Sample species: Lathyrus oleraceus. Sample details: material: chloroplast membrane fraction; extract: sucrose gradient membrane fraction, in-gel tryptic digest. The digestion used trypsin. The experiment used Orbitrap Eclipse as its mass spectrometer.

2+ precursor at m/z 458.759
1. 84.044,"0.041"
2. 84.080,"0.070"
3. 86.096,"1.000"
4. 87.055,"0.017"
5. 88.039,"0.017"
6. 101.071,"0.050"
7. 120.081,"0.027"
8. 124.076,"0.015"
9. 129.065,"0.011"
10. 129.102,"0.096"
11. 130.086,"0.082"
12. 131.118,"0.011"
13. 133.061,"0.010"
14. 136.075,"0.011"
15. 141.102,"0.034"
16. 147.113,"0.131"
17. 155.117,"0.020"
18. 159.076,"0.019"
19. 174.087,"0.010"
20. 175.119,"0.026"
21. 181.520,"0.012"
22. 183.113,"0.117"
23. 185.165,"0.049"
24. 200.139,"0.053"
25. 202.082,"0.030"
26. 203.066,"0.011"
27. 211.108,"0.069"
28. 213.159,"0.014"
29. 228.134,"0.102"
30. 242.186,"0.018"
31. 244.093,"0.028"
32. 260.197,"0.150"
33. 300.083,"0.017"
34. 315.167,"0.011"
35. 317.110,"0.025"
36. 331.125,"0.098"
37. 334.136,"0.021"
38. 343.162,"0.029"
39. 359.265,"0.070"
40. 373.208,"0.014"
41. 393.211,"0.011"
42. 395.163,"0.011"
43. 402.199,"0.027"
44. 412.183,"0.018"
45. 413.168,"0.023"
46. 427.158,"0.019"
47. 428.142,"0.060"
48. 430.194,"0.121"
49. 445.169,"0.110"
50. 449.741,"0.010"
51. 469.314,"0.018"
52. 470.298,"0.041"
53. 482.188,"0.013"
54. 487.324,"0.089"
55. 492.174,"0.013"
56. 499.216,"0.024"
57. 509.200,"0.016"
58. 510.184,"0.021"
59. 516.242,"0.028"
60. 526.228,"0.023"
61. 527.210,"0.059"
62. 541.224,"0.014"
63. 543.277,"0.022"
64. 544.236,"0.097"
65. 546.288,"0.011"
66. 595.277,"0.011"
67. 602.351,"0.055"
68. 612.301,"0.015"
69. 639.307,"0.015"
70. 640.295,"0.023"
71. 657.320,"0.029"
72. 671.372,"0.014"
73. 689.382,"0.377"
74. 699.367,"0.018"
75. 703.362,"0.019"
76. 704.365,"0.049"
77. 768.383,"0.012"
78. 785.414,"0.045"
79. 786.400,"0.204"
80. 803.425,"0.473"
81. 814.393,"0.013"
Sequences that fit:
1) INSDQVLK, 99%
Formula: C39H69N11O14; Monoisotopic mass: 915.5025 Da; Bond coverage: 7 of 7; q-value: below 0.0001; From protein: ATP-dependent zinc metalloprotease FTSH 7 (KIW84_011674, A0A9D5BFK3); Position in protein: 191-198; Precursor neutral mass: 915.503 Da; Order not shown by the fragments: none
Ion assignments: 84.044 is imm. Q-NH3, 84.080 is imm. K-NH3, 86.096 is imm. L/I, 87.055 is imm. N, 88.039 is imm. D, 101.071 is imm. Q, 129.102 is y1-H2O, 130.086 is y1-NH3, 147.113 is y1, 174.087 is int. NS-CO, 185.165 is int. VL-CO, 200.139 is a2, 202.082 is int. NS, 203.066 is int. SD, 211.108 is b2-NH3, 213.159 is int. VL, 228.134 is b2, 242.186 is y2-H2O, 244.093 is int. DQ, 260.197 is y2, 315.167 is b3, 317.110 is int. NSD, 331.125 is int. SDQ, 343.162 is int. DQV, 359.265 is y3, 393.211 is y7-H2O++, 402.199 is a4, 412.183 is b4-H2O, 413.168 is b4-NH3, 430.194 is b4, 445.169 is int. NSDQ, 469.314 is y4-H2O, 470.298 is y4-NH3, 487.324 is y4, 541.224 is b5-NH3, 602.351 is y5, 639.307 is b6-H2O, 640.295 is b6-NH3, 657.320 is b6, 671.372 is y6-H2O, 689.382 is y6, 785.414 is y7-H2O, 786.400 is y7-NH3, 803.425 is y7